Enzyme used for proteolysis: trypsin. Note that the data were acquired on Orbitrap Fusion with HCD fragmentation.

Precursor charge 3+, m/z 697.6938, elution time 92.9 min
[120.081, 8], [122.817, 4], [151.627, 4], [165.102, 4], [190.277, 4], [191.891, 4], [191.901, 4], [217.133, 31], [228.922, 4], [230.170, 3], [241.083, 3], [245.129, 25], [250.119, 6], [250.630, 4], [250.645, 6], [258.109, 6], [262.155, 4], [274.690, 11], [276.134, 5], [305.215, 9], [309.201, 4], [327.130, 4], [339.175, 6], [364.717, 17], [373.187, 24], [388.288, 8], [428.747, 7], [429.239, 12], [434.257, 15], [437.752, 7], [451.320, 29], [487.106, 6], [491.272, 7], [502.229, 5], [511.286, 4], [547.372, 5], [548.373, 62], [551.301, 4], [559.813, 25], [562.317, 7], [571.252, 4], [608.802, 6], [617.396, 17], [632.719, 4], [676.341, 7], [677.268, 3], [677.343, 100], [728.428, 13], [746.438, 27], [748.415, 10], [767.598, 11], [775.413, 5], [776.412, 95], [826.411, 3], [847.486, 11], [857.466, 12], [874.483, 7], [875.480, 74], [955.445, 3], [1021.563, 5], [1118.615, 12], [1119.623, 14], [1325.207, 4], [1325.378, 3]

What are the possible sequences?
[+304.2071]-EQDVVPFQES[+79.9663]PK[+304.2071] (prob. 99%)

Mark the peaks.
imm F = 120.081; internal PF-28 = 217.133; internal PF = 245.129; internal QE = 258.109; y2^2+ = 274.690; internal FQ = 276.134; tag ion = 305.215; y3-98^2+ = 309.201; internal PFQ = 373.187; b1 = 434.257; y5-98^2+ = 437.752; y1 = 451.320; internal PFQE = 502.229; y6-98^2+ = 511.286; y2 = 548.373; y7-98^2+ = 559.813; b2 = 562.317; y7^2+ = 608.802; y3-98 = 617.396; b3 = 677.343; y4-98 = 746.438; a4 = 748.415; b4 = 776.412; y4-18 = 826.411; a5 = 847.486; b5-18 = 857.466; b5 = 875.480; y5-17 = 955.445; y6-98 = 1021.563; y7-98 = 1118.615; y7-98 isotope = 1119.623